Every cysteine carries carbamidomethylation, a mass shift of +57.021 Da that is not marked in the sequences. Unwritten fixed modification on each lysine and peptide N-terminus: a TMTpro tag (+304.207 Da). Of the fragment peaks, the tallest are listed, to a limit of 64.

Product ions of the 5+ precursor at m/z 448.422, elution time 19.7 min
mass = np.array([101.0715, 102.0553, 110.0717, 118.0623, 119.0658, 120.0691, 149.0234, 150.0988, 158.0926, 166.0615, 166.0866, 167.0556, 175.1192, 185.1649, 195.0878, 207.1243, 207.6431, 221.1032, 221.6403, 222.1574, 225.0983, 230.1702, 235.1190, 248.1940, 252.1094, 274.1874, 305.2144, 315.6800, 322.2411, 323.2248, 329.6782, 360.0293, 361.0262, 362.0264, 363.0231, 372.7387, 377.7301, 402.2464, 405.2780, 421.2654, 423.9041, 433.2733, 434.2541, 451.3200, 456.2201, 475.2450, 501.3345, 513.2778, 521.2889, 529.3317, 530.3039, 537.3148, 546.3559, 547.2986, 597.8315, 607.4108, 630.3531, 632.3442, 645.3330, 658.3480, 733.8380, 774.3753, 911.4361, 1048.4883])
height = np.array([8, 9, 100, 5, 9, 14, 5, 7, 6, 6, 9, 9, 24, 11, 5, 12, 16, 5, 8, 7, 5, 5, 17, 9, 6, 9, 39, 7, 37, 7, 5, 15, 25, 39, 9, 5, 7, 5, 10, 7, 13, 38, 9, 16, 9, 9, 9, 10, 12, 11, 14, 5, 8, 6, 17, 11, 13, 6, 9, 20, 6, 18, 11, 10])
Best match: QLVM[Oxidation]NHM[Oxidation]HHEDQQVR
Probability correct: 0.99
Modified residues: oxidation on M4 and oxidation on M7
Formula: C86[13C]7H149N29[15N]2O29S2
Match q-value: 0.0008
Species: Homo sapiens
Precursor neutral mass: 2237.074 Da
Residues whose order the peaks leave open: V3-M7
Ion assignments:
101.0715,imm(Q)
102.0553,imm(E)
110.0717,imm(H)
158.0926,y1-NH3
175.1192,y1
274.1874,y2
305.2144,whole tag
402.2464,y3
405.2780,a1
433.2733,b1
456.2201,y7 2+
513.2778,y4-NH3
529.3317,b2-NH3
530.3039,y4
546.3559,b2
645.3330,y5
774.3753,y6
911.4361,y7
1048.4883,y8

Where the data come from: The sample comes from Homo sapiens. The sample: strain: PC3; fraction: 7. Digestion: trypsin. Peptides were fragmented with HCD and the spectra were recorded on Q Exactive.